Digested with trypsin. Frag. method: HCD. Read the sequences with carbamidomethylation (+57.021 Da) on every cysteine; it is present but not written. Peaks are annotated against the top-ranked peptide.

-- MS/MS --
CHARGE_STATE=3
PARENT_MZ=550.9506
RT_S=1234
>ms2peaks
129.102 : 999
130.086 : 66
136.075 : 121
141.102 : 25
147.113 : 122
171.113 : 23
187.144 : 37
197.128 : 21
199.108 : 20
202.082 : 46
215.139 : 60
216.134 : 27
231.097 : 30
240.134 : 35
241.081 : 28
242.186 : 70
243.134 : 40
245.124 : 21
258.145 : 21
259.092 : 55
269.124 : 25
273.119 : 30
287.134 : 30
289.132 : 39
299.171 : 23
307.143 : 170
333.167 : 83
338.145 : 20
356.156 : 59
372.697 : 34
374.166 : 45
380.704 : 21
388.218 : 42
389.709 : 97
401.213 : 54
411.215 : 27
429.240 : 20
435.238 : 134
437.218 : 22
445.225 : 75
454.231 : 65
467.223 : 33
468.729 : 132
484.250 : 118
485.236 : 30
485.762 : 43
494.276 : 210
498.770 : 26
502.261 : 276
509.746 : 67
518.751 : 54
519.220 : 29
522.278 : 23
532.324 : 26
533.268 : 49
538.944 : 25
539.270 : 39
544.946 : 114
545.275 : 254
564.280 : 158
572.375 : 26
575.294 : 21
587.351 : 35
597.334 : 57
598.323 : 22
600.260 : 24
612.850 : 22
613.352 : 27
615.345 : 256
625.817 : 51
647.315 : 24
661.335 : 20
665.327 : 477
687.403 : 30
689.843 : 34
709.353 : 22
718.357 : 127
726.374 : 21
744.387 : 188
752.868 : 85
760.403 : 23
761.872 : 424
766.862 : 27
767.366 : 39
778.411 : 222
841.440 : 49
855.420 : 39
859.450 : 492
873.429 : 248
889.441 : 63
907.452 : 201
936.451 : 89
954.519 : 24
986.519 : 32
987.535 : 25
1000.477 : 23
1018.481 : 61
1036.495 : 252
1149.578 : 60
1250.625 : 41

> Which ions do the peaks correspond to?
y1 147.113 | y2 307.143 | y3 435.238 | y4 564.280 | y5 665.327 | y5^2 333.167 | y6 778.411 | y6^2 389.709 | y7 907.452 | y7^2 454.231 | y8 1036.495 | y8^2 518.751 | y9 1149.578 | y9^2 575.294 | y10 1250.625 | y10^2 625.817 | y11^2 661.335 | y12^2 689.843 | y13^2 718.357 | y14^2 761.872 | b2 216.134 | b5 401.213 | b6 502.261 | b7 615.345 | b8 744.387 | b8^2 372.697 | b9 873.429 | b9^2 437.218 | b10 986.519 | b14^2 752.868 | y1-18 129.102 | y1-17 130.086 | y2-18 289.132 | y5-18 647.315 | y6-18 760.403 | y6-18^2 380.704 | y7-18 889.441 | y7-18^2 445.225 | y8-18 1018.481 | y8-18^2 509.746 | y13-18^2 709.353 | b2-17 199.108 | b6-18 484.250 | b6-17 485.236 | b7-18 597.334 | b7-17 598.323 | b7-18^2 299.171 | b8-18 726.374 | b9-18 855.420 | a7 587.351 | p-18^3 544.946 | p-17^3 545.275 | TI-28 internal 187.144 | TI-18 internal 197.128 | SGG internal 202.082 | TI internal 215.139 | TE internal 231.097 | EK-18 internal 240.134 | EE-18 internal 241.081 | IE internal 243.134 | EK internal 258.145 | EE internal 259.092 | SGGA internal 273.119 | GGAT internal 287.134 | TEKC internal 519.220

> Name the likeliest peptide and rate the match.
KSGGATIEELTEKCK
Est. probability: 99%
Competing matches: nothing close

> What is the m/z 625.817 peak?
m/z: 625.817 | Ion: y10^2 | Description: the last 10 residues (TIEELTEKCK), charge 2+

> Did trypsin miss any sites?
After K1 and K13; 2 in total.